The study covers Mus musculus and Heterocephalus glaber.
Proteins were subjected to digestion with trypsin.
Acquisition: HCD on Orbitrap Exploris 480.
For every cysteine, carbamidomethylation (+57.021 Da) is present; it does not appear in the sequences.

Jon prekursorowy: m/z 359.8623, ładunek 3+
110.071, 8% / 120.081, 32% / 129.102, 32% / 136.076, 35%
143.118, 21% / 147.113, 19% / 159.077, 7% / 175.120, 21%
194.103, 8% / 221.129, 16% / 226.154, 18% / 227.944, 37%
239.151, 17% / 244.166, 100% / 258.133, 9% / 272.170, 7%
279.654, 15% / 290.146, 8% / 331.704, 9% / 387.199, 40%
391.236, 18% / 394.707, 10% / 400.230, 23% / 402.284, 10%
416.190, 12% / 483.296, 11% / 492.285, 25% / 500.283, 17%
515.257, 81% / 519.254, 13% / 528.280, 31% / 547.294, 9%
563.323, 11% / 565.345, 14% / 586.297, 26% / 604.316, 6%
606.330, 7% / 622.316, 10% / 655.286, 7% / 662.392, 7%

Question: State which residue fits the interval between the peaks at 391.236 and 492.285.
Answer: Gap: 101.049 | Match: threonine (T) | Residue mass: 101.048

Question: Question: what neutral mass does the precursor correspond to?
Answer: Taking the proton mass 1.00728 off the m/z and then multiplying by 3 gives 1076.565 Da.

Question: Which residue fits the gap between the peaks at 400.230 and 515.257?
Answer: Gap 115.027: aspartate (D), residue mass 115.027.

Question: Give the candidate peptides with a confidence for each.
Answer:
1. VRSGDATFPK, 99%

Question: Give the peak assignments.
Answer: b2-NH3++ 120.081; y1-H2O 129.102; y1 147.113; y2-H2O 226.154; b2-NH3 239.151; y2 244.166; b5++ 258.133; y3 391.236; b4 400.230; internal-RSGD 416.190; y4 492.285; b5 515.257; y5 563.323; b6 586.297

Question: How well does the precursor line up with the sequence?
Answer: The calculated m/z comes out at 359.8611, for an error of +3.3 ppm.